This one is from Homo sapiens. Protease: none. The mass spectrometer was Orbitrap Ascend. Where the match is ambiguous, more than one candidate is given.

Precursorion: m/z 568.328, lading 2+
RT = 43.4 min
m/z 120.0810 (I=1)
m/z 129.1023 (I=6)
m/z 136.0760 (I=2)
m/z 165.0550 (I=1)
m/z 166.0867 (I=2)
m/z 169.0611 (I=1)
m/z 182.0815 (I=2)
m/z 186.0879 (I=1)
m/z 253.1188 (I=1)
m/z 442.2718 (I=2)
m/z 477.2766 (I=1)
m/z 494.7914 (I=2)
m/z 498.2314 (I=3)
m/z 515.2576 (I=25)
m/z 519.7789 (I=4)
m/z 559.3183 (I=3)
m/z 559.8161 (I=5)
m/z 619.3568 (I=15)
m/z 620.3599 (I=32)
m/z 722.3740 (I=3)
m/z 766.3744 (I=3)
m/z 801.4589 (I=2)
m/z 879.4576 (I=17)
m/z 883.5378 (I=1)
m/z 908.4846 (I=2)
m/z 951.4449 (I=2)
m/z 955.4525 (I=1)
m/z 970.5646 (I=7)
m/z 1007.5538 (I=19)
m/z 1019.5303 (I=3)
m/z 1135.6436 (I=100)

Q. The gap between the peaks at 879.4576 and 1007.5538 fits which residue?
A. For a gap of 128.0962, the match is lysine (K), with residue mass 128.0950.

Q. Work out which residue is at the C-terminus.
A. Phenylalanine, symbol F.

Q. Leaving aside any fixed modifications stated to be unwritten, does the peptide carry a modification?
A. No, nothing to report.

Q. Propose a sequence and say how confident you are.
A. KKLERDLSF [confident]

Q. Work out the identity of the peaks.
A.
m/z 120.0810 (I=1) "Imm-F"
m/z 129.1023 (I=6) "n/a"
m/z 136.0760 (I=2) "n/a"
m/z 165.0550 (I=1) "n/a"
m/z 166.0867 (I=2) "y1"
m/z 169.0611 (I=1) "n/a"
m/z 182.0815 (I=2) "n/a"
m/z 186.0879 (I=1) "n/a"
m/z 253.1188 (I=1) "y2"
m/z 442.2718 (I=2) "b7^2"
m/z 477.2766 (I=1) "b8-17^2"
m/z 494.7914 (I=2) "n/a"
m/z 498.2314 (I=3) "n/a"
m/z 515.2576 (I=25) "n/a"
m/z 519.7789 (I=4) "n/a"
m/z 559.3183 (I=3) "prec-18^2"
m/z 559.8161 (I=5) "prec-17^2"
m/z 619.3568 (I=15) "n/a"
m/z 620.3599 (I=32) "n/a"
m/z 722.3740 (I=3) "n/a"
m/z 766.3744 (I=3) "y6"
m/z 801.4589 (I=2) "n/a"
m/z 879.4576 (I=17) "y7"
m/z 883.5378 (I=1) "b7"
m/z 908.4846 (I=2) "n/a"
m/z 951.4449 (I=2) "n/a"
m/z 955.4525 (I=1) "n/a"
m/z 970.5646 (I=7) "b8"
m/z 1007.5538 (I=19) "y8"
m/z 1019.5303 (I=3) "n/a"
m/z 1135.6436 (I=100) "prec"